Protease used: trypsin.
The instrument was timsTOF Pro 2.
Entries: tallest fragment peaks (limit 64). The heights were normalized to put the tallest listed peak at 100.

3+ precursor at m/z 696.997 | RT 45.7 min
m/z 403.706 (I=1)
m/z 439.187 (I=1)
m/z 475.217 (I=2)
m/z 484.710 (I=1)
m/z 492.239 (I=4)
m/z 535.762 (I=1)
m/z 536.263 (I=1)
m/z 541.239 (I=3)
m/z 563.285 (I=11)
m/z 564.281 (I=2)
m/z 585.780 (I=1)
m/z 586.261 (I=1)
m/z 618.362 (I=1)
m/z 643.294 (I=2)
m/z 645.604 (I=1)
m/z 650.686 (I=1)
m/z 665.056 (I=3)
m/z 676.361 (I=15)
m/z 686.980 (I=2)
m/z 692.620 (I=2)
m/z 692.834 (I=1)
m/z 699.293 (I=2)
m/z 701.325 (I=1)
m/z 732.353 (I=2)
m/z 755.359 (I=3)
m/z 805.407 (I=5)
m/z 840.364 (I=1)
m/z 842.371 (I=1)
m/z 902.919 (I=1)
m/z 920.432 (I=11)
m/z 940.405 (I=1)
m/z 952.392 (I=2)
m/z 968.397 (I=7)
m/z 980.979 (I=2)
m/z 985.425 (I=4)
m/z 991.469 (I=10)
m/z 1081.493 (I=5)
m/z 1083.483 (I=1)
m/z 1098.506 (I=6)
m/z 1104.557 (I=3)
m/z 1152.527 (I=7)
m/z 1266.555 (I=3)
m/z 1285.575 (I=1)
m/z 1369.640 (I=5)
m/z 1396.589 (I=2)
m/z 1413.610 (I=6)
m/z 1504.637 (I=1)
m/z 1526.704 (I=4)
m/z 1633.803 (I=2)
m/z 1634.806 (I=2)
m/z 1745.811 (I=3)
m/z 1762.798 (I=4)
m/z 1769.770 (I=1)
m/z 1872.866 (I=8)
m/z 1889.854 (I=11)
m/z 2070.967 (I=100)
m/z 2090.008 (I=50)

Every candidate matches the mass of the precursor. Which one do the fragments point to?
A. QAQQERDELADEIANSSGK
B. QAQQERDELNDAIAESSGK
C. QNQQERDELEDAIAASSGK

Answer: A (QAQQERDELADEIANSSGK). Matches (b and y ions) = 13 for A, 6 for B and 1 for C.

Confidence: 99%
Labelled peaks: 439.187 [b4-NH3] | 475.217 [y5-NH3] | 484.710 [b8-NH3^2+] | 492.239 [y5] | 541.239 [b9-NH3^2+] | 563.285 [y6] | 676.361 [y7] | 755.359 [b13-NH3^2+] | 805.407 [y8] | 920.432 [y9] | 968.397 [b8-NH3] | 980.979 [y18^2+] | 985.425 [b8] | 991.469 [y10] | 1081.493 [b9-NH3] | 1098.506 [b9] | 1104.557 [y11] | 1152.527 [b10-NH3] | 1266.555 [b11-H2O] | 1396.589 [b12-NH3] | 1413.610 [b12] | 1526.704 [b13] | 1872.866 [y17-NH3] | 1889.854 [y17]